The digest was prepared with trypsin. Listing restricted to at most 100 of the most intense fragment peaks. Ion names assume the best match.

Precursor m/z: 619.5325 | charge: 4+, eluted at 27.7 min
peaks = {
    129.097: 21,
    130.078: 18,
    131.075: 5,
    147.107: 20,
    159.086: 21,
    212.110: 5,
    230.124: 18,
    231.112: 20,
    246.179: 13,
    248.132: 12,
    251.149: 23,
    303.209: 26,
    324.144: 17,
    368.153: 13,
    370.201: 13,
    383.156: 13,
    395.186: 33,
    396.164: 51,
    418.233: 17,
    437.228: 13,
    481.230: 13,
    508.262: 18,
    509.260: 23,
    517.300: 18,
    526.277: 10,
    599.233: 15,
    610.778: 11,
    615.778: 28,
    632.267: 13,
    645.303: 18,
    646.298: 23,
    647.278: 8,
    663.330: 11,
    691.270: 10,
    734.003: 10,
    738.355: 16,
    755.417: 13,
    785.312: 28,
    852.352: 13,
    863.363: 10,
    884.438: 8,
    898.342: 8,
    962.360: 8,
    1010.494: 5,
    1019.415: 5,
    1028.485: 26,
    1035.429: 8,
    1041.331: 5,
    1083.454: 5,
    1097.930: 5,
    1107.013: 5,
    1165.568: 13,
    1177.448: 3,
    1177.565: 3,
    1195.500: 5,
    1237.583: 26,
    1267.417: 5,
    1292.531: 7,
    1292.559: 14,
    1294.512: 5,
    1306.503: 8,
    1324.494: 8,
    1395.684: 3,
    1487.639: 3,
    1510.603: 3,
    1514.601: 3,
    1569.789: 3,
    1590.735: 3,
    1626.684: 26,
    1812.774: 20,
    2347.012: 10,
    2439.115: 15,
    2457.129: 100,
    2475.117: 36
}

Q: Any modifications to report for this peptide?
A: No, none to report.

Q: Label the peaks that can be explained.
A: 147.107 y1 | 246.179 y2 | 303.209 y3 | 418.233 y4 | 517.300 y5 | 755.417 y7 | 884.438 y8 | 1028.485 y10 | 1165.568 y11 | 785.312 y15++ | 1626.684 y16 | 1812.774 y17 | 734.003 y20+++ | 2347.012 y21 | 526.277 b4 | 663.330 b5 | 1195.500 b10 | 738.355 y7-NH3 | 1010.494 y10-H2O | 632.267 y12-NH3++ | 898.342 y17-NH3++ | 395.186 b3-H2O | 396.164 b3-NH3 | 508.262 b4-H2O | 509.260 b4-NH3 | 645.303 b5-H2O | 646.298 b5-NH3 | 1292.531 b11-H2O | 647.278 b11-NH3++ | 1487.639 b13-NH3 | 852.352 b15-NH3++ | 248.132 a2 | 2475.117 prec | 251.149 int HL | 324.144 int HW | 368.153 int EHT | 437.228 int LHW

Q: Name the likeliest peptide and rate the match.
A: QFHLHWGSSDDHGSEHTVDGVK - 0.99

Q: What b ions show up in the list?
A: b4, b5 and b10.

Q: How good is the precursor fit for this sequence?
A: That is an error of +0.4 ppm, since the calculated m/z is 619.5323.

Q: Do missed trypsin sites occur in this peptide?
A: No site was missed.